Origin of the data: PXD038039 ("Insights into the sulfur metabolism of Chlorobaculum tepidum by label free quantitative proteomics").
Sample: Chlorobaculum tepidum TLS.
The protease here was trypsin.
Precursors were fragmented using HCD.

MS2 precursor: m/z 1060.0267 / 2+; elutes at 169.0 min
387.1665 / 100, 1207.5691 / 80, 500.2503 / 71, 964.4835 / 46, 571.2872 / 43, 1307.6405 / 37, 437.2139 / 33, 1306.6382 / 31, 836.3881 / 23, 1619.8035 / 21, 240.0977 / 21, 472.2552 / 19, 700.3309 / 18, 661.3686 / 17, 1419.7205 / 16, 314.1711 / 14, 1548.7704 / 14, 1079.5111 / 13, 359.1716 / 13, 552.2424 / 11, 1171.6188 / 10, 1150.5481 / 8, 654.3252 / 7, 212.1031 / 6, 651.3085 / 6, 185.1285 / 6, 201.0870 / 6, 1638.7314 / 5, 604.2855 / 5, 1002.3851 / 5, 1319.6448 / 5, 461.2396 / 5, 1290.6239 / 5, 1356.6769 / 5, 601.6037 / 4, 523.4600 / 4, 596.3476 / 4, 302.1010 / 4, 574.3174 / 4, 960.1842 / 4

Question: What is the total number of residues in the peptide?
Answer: 19 residues.

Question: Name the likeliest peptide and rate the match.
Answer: [-17.0265]-QQFLAELVGADKGQVDFDR (firm, 99%)

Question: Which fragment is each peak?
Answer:
  185.13 internal LA
  201.09 internal AE
  212.10 a2
  240.10 b2
  314.17 internal LAE
  359.17 a3
  387.17 b3
  437.21 y3
  461.24 internal FLAE
  472.26 a4
  500.25 b4
  552.24 y4
  571.29 b5
  604.29 y11 2+
  651.31 y5
  700.33 b6
  836.39 y7
  964.48 y8
  1079.51 y9
  1150.55 y10
  1207.57 y11
  1306.64 y12
  1307.64 y12 isotope
  1419.72 y13
  1548.77 y14
  1619.80 y15

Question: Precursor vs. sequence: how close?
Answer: The calculated m/z comes out at 1060.0264, for an error of +0.3 ppm.